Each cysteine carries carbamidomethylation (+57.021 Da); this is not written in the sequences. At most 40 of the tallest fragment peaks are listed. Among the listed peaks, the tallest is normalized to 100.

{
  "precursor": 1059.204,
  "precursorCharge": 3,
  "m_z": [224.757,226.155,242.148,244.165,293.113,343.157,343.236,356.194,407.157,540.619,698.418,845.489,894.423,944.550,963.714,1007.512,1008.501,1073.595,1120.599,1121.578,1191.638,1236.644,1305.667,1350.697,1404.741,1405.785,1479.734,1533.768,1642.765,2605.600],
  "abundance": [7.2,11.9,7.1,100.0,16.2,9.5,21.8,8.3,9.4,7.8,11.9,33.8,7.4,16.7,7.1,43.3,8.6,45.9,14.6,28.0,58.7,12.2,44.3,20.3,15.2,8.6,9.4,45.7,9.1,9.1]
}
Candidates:
1. AILDAIHSGELANVEYENYEVFNLQVPK (confidence 0.99)
Mods: none; Theoretical neutral mass: 3174.5873 Da; Matched intensity: 86%; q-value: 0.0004; Neutral mass: 3174.590 Da
Ion assignments: y2-H2O = 226.155, int LQ = 242.148, y2 = 244.165, int EY = 293.113, int NVE = 343.157, y3 = 343.236, int NLQ = 356.194, int YEN = 407.157, y6 = 698.418, y7 = 845.489, y8 = 944.550, b10 = 1007.512, y9 = 1073.595, b11 = 1120.599, b12 = 1191.638, y10 = 1236.644, b13 = 1305.667, y11 = 1350.697, b14 = 1404.741, y12 = 1479.734, b15 = 1533.768

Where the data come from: Sample species: Verticillium dahliae JR2. Experimental condition: strain: JR2; material: mycelium; medium: potato dextrose medium; time: 72 h growth; extract: GFP-Trap affinity pull-down. Protease used: trypsin. The spectra were recorded on Q Exactive HF. Note that fragments of known charge are reported as if singly charged.